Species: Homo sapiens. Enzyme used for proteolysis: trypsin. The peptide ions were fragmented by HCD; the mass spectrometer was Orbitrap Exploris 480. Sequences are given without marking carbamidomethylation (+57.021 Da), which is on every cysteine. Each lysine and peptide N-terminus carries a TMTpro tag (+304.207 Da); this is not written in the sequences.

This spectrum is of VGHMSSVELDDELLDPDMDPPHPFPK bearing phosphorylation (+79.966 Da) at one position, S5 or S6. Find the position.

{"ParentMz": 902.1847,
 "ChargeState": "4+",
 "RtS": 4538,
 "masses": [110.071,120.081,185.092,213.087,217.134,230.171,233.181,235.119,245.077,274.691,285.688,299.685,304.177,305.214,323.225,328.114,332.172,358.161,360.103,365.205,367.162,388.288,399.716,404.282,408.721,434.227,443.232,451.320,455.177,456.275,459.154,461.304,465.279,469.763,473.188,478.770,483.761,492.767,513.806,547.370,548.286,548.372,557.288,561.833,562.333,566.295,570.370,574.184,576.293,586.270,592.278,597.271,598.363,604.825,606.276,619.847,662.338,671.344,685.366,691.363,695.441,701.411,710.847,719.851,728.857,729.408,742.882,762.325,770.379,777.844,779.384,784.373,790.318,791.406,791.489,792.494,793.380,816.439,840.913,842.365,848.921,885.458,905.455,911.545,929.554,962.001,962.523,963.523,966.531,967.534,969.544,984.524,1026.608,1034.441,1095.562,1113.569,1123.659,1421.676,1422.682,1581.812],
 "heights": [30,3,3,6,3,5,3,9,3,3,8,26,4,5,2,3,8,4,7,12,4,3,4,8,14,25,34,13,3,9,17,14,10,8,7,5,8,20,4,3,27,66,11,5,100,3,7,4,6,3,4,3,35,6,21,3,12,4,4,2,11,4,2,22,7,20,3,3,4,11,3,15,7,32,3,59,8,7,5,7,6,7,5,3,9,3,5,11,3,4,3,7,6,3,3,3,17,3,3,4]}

The modification is assigned to S6: VGHMSS[Phospho]VELDDELLDPDMDPPHPFPK. The signal assigned to b5²⁺ at 408.721 and b5 at 816.439 is compatible with S6 and not with S5.

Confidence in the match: 95%
Peaks accounted for: 110.071 -> immonium H, 120.081 -> immonium F, 185.092 -> internal-DP-CO, 213.087 -> internal-DP, 235.119 -> internal-PH, 245.077 -> internal-DE, 274.691 -> y2²⁺, 299.685 -> b3²⁺, 305.214 -> cleaved tag, 328.114 -> internal-DPD, 332.172 -> internal-PPH, 358.161 -> internal-ELD, 360.103 -> internal-DDE, 365.205 -> b4²⁺, 399.716 -> b5-H2O²⁺, 404.282 -> b1, 408.721 -> b5²⁺, 443.232 -> b6-H3PO4²⁺, 451.320 -> y1, 459.154 -> internal-DPDM, 461.304 -> b2, 465.279 -> y5²⁺, 473.188 -> internal-ELDD, 492.767 -> b7-H3PO4²⁺, 513.806 -> y6²⁺, 548.372 -> y2, 557.288 -> b8-H3PO4²⁺, 562.333 -> y7²⁺, 570.370 -> a3, 576.293 -> internal-PPHPF, 597.271 -> b8-H2O²⁺, 598.363 -> b3, 606.276 -> b8²⁺, 619.847 -> y8²⁺, 671.344 -> b10-H3PO4²⁺, 685.366 -> y9²⁺, 695.441 -> y3, 701.411 -> a4, 728.857 -> b11-H3PO4²⁺, 729.408 -> b4, 742.882 -> y10²⁺, 777.844 -> b11²⁺, 791.406 -> y11²⁺, 792.494 -> y4, 793.380 -> b12-H3PO4²⁺, 816.439 -> b5, 842.365 -> b12²⁺, 848.921 -> y12²⁺, 885.458 -> b6-H3PO4, 905.455 -> y13²⁺, 929.554 -> y5, 962.001 -> y14²⁺, 984.524 -> b7-H3PO4, 1026.608 -> y6, 1113.569 -> b8-H3PO4, 1123.659 -> y7, 1581.812 -> y11